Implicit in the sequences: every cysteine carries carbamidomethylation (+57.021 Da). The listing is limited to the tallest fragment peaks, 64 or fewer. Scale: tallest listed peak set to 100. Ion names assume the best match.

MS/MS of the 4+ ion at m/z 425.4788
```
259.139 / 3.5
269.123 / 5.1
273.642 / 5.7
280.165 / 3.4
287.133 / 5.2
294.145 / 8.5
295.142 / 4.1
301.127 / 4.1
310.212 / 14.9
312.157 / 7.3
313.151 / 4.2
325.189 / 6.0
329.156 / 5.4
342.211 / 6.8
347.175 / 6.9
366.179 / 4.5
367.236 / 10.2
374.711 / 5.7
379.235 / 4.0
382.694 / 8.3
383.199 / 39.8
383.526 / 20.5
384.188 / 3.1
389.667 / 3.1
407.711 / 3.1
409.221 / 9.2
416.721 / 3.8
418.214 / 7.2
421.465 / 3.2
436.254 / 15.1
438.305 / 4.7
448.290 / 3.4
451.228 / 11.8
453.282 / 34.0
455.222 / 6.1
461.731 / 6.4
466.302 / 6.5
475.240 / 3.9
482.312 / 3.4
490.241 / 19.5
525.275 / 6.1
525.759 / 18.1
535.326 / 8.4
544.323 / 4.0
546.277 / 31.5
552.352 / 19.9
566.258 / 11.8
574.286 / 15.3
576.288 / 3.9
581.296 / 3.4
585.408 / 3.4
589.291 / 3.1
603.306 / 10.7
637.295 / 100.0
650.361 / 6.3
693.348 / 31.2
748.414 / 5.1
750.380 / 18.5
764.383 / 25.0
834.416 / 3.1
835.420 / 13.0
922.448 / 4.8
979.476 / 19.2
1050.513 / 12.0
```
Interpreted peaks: {"y4": 546.277, "y4++": 273.642, "y5": 693.348, "y5++": 347.175, "y6": 764.383, "y6++": 382.694, "y7": 835.420, "y7++": 418.214, "y8": 922.448, "y8++": 461.731, "y9": 979.476, "y9++": 490.241, "y10": 1050.513, "y10++": 525.759, "y11++": 574.286, "b4": 453.282, "b5": 552.352, "b4-NH3": 436.254, "b5-NH3": 535.326, "internal-AGSA": 287.133, "internal-YH": 301.127, "internal-PLV": 310.212, "internal-PAGS": 313.151, "internal-VPAG": 325.189, "internal-PAGSA": 384.188, "internal-KPLV": 438.305, "internal-PAGSAA": 455.222}
Peptide call: NKPLVPAGSAAFYHAR, 90%
Mods: none; Explained intensity: 49%; Bond coverage: 9 of 15; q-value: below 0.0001; Protein: DNA topoisomerase (ATP-hydrolyzing) (MXAN_2483, Q1D9H0); Position in protein: 239-254; Protein's organism: Myxococcus xanthus; Observed mass: 1697.886 Da; Order not shown by the fragments: N1-L4, Y13-R16

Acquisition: The analysed material came from Myxococcus xanthus DK 1622. Recorded for this sample: strain: DK1622 background; material: cells. The enzyme used for digestion was trypsin. Instrument used: Orbitrap Exploris 480. Fragmentation used: HCD.